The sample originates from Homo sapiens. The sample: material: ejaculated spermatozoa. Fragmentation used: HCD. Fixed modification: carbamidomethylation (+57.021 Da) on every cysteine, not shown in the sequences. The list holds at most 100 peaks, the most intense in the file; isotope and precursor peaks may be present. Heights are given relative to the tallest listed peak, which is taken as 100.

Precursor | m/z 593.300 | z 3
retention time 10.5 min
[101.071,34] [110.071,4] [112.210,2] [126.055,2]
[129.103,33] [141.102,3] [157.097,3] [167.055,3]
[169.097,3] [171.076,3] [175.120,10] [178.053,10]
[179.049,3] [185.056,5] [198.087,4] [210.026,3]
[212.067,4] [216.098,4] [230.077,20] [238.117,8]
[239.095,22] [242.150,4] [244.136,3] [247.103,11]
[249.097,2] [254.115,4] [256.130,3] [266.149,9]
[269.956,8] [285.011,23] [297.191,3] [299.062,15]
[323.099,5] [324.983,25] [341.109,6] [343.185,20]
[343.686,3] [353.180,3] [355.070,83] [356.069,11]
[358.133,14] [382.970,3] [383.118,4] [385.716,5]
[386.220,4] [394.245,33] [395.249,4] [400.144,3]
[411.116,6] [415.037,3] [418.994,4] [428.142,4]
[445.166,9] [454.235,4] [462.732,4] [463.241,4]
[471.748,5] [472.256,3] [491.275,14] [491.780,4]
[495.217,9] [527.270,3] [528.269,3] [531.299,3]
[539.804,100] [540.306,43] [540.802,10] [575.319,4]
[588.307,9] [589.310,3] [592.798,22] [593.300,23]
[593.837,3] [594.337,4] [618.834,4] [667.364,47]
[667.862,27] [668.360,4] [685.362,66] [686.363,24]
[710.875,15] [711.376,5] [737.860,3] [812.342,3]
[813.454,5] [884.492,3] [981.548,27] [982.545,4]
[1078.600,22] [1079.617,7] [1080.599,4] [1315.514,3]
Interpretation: NN(deam)QSPSAPPAKPPSTQR
Conf.: 0.70
Other candidates: N(deam)NQSPSAPPAKPPSTQR 0.30
The site of the modification is ambiguous.
Observed mass: 1776.878 Da
Explained peaks, taking the likeliest candidate: 175.120 = y1 | 588.307 = y5 | 685.362 = y6 | 343.185 = y6^2 | 813.454 = y7 | 884.492 = y8 | 981.548 = y9 | 491.275 = y9^2 | 1078.600 = y10 | 539.804 = y10^2 | 575.319 = y11^2 | 618.834 = y12^2 | 667.364 = y13^2 | 710.875 = y14^2 | 230.077 = b2 | 358.133 = b3 | 445.166 = b4 | 531.299 = y10-NH3^2 | 212.067 = b2-H2O | 341.109 = b3-NH3 | 428.142 = b4-NH3 | 593.300 = parent^3 | 141.102 = int(AP-CO) | 169.097 = int(AP) | 198.087 = int(QS-H2O) | 216.098 = int(QS) | 238.117 = int(PSA-H2O) | 256.130 = int(PSA) | 266.149 = int(APP) | 297.191 = int(PAK) | 353.180 = int(PSAP) | 394.245 = int(PPAK) | 101.071 = Q immonium | 343.686 = y6^2 M+1 | 395.249 = int(PPAK) M+1 | 491.780 = y9^2 M+1 | 540.306 = y10^2 M+1 | 589.310 = y5 M+1 | 667.862 = y13^2 M+1 | 668.360 = y13^2 M+2 | 686.363 = y6 M+1 | 711.376 = y14^2 M+1 | 982.545 = y9 M+1